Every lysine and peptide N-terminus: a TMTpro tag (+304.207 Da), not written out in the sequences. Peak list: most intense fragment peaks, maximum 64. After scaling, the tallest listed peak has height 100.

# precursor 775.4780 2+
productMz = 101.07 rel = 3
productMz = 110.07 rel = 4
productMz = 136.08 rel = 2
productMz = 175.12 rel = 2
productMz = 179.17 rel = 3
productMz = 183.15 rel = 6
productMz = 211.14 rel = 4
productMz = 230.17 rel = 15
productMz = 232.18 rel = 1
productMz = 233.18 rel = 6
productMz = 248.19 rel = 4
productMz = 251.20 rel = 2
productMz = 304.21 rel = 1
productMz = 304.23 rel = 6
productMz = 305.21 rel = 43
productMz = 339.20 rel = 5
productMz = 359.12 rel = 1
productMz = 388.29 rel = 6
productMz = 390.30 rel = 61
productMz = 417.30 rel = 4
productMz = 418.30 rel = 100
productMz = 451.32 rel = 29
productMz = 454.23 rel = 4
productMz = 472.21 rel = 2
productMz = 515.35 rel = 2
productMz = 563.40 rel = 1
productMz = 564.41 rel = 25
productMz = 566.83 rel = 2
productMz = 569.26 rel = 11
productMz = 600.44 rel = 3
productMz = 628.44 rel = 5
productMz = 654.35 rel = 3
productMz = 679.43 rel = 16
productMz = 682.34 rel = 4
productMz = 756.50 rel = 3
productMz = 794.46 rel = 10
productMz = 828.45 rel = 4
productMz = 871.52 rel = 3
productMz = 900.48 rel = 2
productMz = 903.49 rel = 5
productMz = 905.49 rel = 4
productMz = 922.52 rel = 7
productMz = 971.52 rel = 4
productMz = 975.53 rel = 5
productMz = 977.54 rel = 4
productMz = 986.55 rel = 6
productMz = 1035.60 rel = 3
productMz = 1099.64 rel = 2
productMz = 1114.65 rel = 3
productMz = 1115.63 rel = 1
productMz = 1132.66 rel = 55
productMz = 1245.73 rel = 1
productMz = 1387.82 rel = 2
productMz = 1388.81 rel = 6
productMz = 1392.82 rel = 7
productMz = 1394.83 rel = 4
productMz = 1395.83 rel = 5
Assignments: 451.32 [y1 +K] | 564.41 [y2 +L] | 679.43 [y3 +D] | 794.46 [y4 +D] | 922.52 [y5 +Q] | 1035.60 [y6 +L] | 1132.66 [y7 +P] | 566.83 [y7++] | 418.30 [b1 +I] | 515.35 [b2 +P] | 628.44 [b3 +L] | 756.50 [b4 +Q] | 871.52 [b5 +D] | 986.55 [b6 +D] | 1099.64 [b7 +L] | 905.49 [y5-NH3] | 1114.65 [y7-H2O] | 1115.63 [y7-NH3] | 390.30 [a1] | 600.44 [a3] | 183.15 [int PL-CO] | 211.14 [int PL] | 339.20 [int PLQ] | 359.12 [int QDD] | 454.23 [int PLQD] | 472.21 [int LQDD] | 569.26 [int PLQDD] | 682.34 [int PLQDDL] | 101.07 [Q immonium] | 305.21 [intact tag]
Best candidate: IPLQDDLK
Confidence in the match: 0.99
Formula: C58[13C]14H122N12[15N]4O20
Theoretical neutral mass: 1548.9372 Da
Intensity explained: 79%
Bond coverage: 7 of 7
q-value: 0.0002
Protein match: Complement component C9 (C9, P06683)
Position in protein: 387-394
Protein's organism: Mus musculus
Residues the ladder does not order: none

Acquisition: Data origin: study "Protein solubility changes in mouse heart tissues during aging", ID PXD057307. Sampled organism(s): Mus musculus. Sample details: material: heart tissue; fraction: 40. The sample was digested using trypsin. Which instrument and fragmentation? Q Exactive HF and HCD.